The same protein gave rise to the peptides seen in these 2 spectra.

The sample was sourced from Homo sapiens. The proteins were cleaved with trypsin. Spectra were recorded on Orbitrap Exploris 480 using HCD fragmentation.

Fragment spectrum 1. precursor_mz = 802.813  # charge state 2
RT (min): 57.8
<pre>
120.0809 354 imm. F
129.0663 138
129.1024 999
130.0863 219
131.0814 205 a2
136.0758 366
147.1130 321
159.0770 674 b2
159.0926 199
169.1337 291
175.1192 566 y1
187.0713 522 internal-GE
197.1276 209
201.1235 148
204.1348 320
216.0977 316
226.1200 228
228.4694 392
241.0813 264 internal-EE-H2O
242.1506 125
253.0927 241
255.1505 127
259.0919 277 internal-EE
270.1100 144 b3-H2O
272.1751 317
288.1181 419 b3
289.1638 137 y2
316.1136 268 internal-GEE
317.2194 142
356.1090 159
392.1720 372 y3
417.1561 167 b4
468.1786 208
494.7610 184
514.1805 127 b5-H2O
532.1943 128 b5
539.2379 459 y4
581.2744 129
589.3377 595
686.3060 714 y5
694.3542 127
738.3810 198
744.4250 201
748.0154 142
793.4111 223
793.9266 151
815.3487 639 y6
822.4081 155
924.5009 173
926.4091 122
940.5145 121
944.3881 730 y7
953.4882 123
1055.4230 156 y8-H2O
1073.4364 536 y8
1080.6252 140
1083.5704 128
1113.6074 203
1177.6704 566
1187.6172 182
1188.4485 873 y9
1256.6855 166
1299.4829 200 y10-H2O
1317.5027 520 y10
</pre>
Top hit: TGEEDEEEFFCNR
ID confidence: 0.99
Alternative assignments: none close

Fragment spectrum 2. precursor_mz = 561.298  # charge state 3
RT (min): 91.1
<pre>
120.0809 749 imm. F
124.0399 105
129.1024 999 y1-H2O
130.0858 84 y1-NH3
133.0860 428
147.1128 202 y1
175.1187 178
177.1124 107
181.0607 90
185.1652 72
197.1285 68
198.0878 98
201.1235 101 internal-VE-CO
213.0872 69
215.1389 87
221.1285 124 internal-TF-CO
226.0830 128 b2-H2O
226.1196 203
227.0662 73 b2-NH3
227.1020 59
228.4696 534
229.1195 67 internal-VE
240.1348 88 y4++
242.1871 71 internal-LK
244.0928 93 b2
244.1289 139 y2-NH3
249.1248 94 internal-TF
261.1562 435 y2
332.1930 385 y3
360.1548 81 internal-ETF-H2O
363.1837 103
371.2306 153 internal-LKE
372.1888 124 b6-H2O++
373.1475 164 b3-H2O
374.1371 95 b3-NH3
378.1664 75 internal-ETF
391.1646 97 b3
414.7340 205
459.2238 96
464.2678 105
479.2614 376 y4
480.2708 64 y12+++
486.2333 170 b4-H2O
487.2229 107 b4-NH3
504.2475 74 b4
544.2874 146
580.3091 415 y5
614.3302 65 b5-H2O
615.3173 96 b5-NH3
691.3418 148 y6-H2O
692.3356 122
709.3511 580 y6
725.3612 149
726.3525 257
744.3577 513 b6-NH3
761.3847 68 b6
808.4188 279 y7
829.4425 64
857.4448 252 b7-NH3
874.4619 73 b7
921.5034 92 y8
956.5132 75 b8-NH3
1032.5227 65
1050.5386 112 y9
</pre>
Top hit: QDFLKEIVETFANK
ID confidence: 0.99
Alternative assignments: none close

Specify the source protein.
E3 SUMO-protein ligase RanBP2 (RANBP2, P49792).